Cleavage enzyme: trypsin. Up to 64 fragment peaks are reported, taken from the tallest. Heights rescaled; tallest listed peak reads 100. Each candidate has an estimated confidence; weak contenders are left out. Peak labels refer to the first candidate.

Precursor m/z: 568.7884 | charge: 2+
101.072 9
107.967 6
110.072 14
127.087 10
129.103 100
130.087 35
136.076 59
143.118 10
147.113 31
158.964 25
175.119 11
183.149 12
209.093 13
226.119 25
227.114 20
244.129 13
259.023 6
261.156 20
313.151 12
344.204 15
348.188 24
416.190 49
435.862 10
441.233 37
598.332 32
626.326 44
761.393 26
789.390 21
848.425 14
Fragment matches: 129.103 (y1-H2O); 136.076 (Imm-Y); 416.190 (b3); 626.326 (b5); 130.087 (y1-NH3); 598.332 (a5); 147.113 (y1); 761.393 (a6); 348.188 (y3); 789.390 (b6); 261.156 (y2); 244.129 (y2-NH3)
Sequence: [Carbamidomethyl]-SRDPIYSNK, probability 0.55 or SRD[Carbamidomethyl]PIYSNK, probability 0.20